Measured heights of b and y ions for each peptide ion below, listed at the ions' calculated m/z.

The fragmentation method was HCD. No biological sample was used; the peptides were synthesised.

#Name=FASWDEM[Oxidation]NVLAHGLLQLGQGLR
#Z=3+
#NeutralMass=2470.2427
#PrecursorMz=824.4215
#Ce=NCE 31
(175.119,17) y1
(219.113,100) b2
(288.203,3) y2
(306.145,36) b3
(345.224,10) y3
(473.283,6) y4
(530.305,50) y5
(596.352,34) y11(2+)
(607.251,4) b5
(631.870,15) y12(2+)
(643.389,37) y6
(688.412,21) y13(2+)
(737.946,12) y14(2+)
(771.447,42) y7
(794.968,19) y15(2+)
(868.485,26) y16(2+)
(884.531,41) y8
(933.007,33) y17(2+)
(990.520,80) y18(2+)
(997.615,19) y9
(1054.637,90) y10
(1083.560,17) y19(2+)
(1127.076,43) y20(2+)
(1162.594,11) y21(2+)
(1191.696,65) y11
(1262.733,48) y12
(1375.817,36) y13
(1474.885,3) y14
(1588.928,3) y15
$$$$

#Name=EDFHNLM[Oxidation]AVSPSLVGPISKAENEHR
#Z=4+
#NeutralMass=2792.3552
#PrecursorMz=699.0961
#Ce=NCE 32
(175.119,26) y1
(312.178,17) y2
(441.220,7) y3
(442.223,6) y7(2+)
(452.187,20) b7(2+)
(485.739,6) y8(2+)
(487.705,19) b8(2+)
(545.293,26) y15(3+)
(580.756,10) b10(2+)
(590.807,21) y10(2+)
(619.318,73) y11(2+)
(643.247,7) b5
(668.852,54) y12(2+)
(684.306,10) y5
(725.394,23) y13(2+)
(755.343,11) y6
(756.331,21) b6
(768.910,38) y14(2+)
(817.436,100) y15(2+)
(860.952,52) y16(2+)
(883.438,13) y7
(903.367,21) b7
(970.470,17) y8
(974.404,44) b8
(1073.472,10) b9
(1180.607,15) y10
(1237.628,31) y11
$$$$

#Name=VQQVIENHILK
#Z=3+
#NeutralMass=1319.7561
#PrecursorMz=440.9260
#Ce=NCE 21
(147.113,10) y1
(228.134,84) b2
(255.674,1) y4(2+)
(260.197,8) y2
(312.695,6) y5(2+)
(356.193,12) b3
(373.281,4) y3
(377.216,6) y6(2+)
(433.758,23) y7(2+)
(455.261,8) b4
(474.749,3) b8(2+)
(483.293,32) y8(2+)
(510.340,4) y4
(531.291,3) b9(2+)
(547.322,100) y9(2+)
(568.345,2) b5
(587.833,2) b10(2+)
(611.351,35) y10(2+)
(624.383,9) y5
(697.388,1) b6
(753.425,18) y6
(866.509,18) y7
(965.578,4) y8
(1061.574,1) b9
$$$$

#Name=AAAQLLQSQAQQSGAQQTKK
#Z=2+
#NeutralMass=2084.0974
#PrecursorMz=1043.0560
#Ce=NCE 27
(214.119,9) b3
(275.208,14) y2
(342.177,42) b4
(376.255,27) y3
(455.261,94) b5
(504.314,19) y4
(568.345,73) b6
(632.373,25) y5
(696.404,38) b7
(759.387,16) y14(2+)
(760.431,38) y7
(783.436,17) b8
(815.929,39) y15(2+)
(847.463,49) y8
(872.471,43) y16(2+)
(911.495,22) b9
(936.500,16) y17(2+)
(972.019,30) y18(2+)
(975.522,35) y9
(982.532,27) b10
(1103.580,31) y10
(1110.590,15) b11
(1174.617,70) y11
(1238.649,19) b12
(1302.676,32) y12
(1389.708,100) y13
(1517.767,66) y14
(1630.851,43) y15
$$$$

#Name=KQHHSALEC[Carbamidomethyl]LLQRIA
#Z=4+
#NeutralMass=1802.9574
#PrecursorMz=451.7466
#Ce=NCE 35
(203.139,3) y2
(257.161,1) b2
(300.695,3) y5(2+)
(309.659,2) b5(2+)
(311.163,1) b8(3+)
(345.178,10) b6(2+)
(359.240,10) y3
(394.220,4) b3
(401.720,23) b7(2+)
(466.241,42) b8(2+)
(487.299,100) y4
(531.279,3) b4
(534.616,1) b13(3+)
(546.256,40) b9(2+)
(600.383,53) y5
(602.798,7) b10(2+)
(618.311,2) b5
(689.348,6) b6
(713.467,6) y6
(802.432,5) b7
(931.474,5) b8
(1091.505,1) b9
$$$$

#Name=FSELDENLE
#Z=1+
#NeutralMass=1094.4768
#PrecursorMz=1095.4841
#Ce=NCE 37
(148.060,14) y1
(235.108,91) b2
(261.145,16) y2
(364.150,100) b3
(375.187,5) y3
(477.234,22) b4
(592.261,20) b5
(721.304,10) b6
(835.347,4) b7
$$$$